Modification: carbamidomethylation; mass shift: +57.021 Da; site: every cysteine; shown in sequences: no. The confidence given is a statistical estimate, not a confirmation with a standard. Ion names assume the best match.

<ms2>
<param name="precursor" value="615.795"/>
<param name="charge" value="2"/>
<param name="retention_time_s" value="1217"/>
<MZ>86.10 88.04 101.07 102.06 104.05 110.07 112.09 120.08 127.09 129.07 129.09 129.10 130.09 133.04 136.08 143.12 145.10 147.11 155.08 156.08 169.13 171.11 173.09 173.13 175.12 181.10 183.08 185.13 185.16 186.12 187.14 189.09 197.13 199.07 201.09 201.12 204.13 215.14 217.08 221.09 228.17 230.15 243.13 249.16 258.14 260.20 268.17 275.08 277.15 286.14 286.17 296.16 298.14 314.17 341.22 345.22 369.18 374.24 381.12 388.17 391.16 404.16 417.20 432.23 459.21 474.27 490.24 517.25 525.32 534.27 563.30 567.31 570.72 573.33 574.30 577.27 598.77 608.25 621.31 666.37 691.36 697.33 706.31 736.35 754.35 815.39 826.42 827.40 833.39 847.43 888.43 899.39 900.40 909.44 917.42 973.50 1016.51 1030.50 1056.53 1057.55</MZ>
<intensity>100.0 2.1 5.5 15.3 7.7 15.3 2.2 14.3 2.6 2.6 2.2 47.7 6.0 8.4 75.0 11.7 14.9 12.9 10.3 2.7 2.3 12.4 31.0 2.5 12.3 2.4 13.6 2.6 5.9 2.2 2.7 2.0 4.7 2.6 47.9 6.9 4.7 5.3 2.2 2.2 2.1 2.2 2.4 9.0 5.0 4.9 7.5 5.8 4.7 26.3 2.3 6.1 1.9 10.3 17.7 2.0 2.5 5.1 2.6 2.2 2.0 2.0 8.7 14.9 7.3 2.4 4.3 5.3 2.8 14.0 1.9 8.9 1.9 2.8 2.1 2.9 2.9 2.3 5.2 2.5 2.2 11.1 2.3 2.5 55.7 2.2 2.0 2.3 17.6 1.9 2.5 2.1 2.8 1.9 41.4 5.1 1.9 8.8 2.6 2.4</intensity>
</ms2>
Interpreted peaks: 147.11 [y1] | 260.20 [y2] | 374.24 [y3] | 534.27 [y4] | 754.35 [y6] | 917.42 [y7] | 459.21 [y7++] | 1030.50 [y8] | 201.09 [b2] | 314.17 [b3] | 129.10 [y1-H2O] | 130.09 [y1-NH3] | 517.25 [y4-NH3] | 900.40 [y7-NH3] | 183.08 [b2-H2O] | 296.16 [b3-H2O] | 102.06 [a1] | 173.09 [a2] | 286.17 [a3] | 185.13 [int. AL] | 221.09 [int. YG] | 249.16 [int. LY-CO] | 275.08 [int. CN] | 277.15 [int. LY] | 381.12 [int. GYC] | 388.17 [int. CNL] | 86.10 [imm. L/I] | 133.04 [imm. C(cam)] | 136.08 [imm. Y]
Peptide call: EALYGYCNLK
Est. probability: 0.99
Modifications: only the fixed ones
Chemical formula: C55H83N13O17S
Protein match: Zinc finger CCCH-type antiviral protein 1-like (ZC3HAV1L, Q96H79)
Residues: 176-185
Species: Homo sapiens
Neutral mass: 1229.575 Da

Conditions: This one is from Homo sapiens. Conditions of this sample: run type: fraction series; strain: Hep3B; material: cells; health: hepatocellular carcinoma; method: Q Exactive, data-dependent LC-MS/MS; fraction: fraction 24. For these spectra the fragmentation method was HCD.